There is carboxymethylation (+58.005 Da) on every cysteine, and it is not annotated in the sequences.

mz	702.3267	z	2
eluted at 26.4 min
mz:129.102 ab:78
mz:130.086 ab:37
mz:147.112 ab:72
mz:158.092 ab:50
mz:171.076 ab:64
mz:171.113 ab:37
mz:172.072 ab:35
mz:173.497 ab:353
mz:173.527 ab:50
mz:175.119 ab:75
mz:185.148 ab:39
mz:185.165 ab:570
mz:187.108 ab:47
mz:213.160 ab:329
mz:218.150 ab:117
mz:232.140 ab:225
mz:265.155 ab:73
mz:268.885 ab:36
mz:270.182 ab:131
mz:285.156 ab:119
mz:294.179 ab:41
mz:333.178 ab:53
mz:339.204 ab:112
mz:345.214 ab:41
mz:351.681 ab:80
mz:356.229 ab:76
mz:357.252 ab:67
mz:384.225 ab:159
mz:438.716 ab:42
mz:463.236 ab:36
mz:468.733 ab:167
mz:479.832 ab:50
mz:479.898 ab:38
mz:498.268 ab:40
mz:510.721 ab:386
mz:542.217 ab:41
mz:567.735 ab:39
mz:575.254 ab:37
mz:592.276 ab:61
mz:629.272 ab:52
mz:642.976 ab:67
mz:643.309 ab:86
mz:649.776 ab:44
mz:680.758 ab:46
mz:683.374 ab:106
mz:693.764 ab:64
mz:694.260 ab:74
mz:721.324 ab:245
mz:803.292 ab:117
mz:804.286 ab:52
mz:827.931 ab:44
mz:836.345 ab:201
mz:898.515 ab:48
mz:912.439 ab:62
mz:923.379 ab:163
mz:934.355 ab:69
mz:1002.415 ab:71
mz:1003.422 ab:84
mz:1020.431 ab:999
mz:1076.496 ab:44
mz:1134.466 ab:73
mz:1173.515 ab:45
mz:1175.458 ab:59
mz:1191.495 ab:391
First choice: VLGNPSN(deam)EEMNAK (98%)
Mods: deamidation on N7; Elemental formula: C57H94N16O23S; Calculated mass: 1402.6398 Da; Precursor error: -0.7 ppm; Cleavages seen: 10 of 12; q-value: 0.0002
Fragment matches: 129.102 is y1-H2O+, 130.086 is y1-NH3+, 147.112 is y1+, 171.113 is int. LG, 172.072 is int. GN, 185.165 is a2+, 213.160 is b2+, 218.150 is y2+, 270.182 is b3+, 285.156 is int. LGN, 356.229 is a4+, 384.225 is b4+, 463.236 is y4+, 510.721 is y9++, 567.735 is y10++, 575.254 is y5-NH3+, 592.276 is y5+, 721.324 is y6+, 836.345 is y7+, 923.379 is y8+, 1002.415 is y9-H2O+, 1003.422 is y9-H2O+ iso1, 1020.431 is y9+, 1134.466 is y10+, 1191.495 is y11+

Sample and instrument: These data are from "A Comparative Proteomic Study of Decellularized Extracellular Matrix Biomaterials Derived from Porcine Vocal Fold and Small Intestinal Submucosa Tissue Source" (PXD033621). The biological material was derived from Sus scrofa. The study compares the proteomes of decellularized extracellular matrix (dECM) biomaterials from two porcine tissue sources. Native vocal fold tissue, vocal fold dECM, and a commercial small intestinal submucosa dECM were each analysed in six runs. Sample conditions: material: vocal fold; treatment: native (not decellularized). The proteins had been digested by trypsin. Measured on Orbitrap Fusion.